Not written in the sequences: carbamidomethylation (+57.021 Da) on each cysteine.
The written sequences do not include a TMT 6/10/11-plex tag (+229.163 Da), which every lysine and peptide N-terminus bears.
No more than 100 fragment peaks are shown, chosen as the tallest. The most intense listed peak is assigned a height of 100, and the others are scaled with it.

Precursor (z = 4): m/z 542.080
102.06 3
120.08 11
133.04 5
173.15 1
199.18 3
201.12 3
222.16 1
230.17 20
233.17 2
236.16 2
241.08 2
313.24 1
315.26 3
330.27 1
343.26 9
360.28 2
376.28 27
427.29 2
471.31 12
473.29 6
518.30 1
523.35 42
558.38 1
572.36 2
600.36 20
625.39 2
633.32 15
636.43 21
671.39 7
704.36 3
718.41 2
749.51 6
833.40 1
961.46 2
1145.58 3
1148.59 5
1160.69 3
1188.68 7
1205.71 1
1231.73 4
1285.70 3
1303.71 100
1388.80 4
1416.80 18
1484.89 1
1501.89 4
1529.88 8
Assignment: LQEACKDILLFK (99%)
Modifications: only the fixed ones
Molecular formula: C91[13C]12H172N19[15N]3O25S
Calculated monoisotopic mass: 2164.2898 Da
Explained intensity: 90%
Assignments:
  376.28 y1 +K
  523.35 y2 +F
  636.43 y3 +L
  749.51 y4 +L
  343.26 b1 +L
  471.31 b2 +Q
  600.36 b3 +E
  671.39 b4 +A
  1188.68 b6 +CK
  1303.71 b7 +D
  1416.80 b8 +I
  1529.88 b9 +L
  1285.70 b7-H2O
  315.26 a1
  572.36 a3
  1160.69 a6
  1388.80 a8
  1501.89 a9
  473.29 int(KD)
  518.30 int(CK)
  633.32 int(CKD)
  704.36 int(ACKD)
  102.06 imm E
  120.08 imm F
  133.04 imm C(cam)
  230.17 tag ion

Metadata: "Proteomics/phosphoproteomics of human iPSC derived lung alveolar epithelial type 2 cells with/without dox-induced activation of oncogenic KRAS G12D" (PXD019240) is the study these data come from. Sample organism: Homo sapiens. Conditions of this sample: strain: iPSC line with NKX2-1 GFP and SFTPC tdTomato reporters; material: iPSC-derived alveolar epithelial type 2 cells; genotype: doxycycline-inducible KRAS G12D in AAVS1; extract: whole proteome; tmt mix: doxycycline vs vehicle. The protein sample was treated with trypsin for digestion. Instrument for these spectra: Q Exactive HF-X. The software merged each recognised isotope cluster into one peak at charge 1.